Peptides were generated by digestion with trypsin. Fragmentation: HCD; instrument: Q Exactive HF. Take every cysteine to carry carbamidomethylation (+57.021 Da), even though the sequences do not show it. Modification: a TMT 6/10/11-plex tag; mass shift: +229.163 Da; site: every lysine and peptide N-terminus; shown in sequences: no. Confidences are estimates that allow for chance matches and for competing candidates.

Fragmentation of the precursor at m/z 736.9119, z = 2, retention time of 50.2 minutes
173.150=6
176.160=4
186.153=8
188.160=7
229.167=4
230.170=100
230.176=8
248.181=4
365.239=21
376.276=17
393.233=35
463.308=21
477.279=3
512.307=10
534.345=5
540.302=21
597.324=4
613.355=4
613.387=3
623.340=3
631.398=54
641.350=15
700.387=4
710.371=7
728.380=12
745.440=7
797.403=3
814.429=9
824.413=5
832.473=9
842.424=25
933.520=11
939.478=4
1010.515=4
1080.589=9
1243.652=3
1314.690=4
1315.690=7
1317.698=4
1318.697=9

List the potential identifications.
YFTSNPASK (prob. 99%)

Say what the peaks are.
230.170 (intact tag); 365.239 (a1); 376.276 (y1); 393.233 (b1); 463.308 (y2); 512.307 (a2); 534.345 (y3); 540.302 (b2); 613.355 (a3); 613.387 (y4-H2O); 623.340 (b3-H2O); 631.398 (y4); 641.350 (b3); 700.387 (a4); 710.371 (b4-H2O); 728.380 (b4); 745.440 (y5); 814.429 (a5); 824.413 (b5-H2O); 832.473 (y6); 842.424 (b5); 933.520 (y7); 939.478 (b6); 1010.515 (b7); 1080.589 (y8)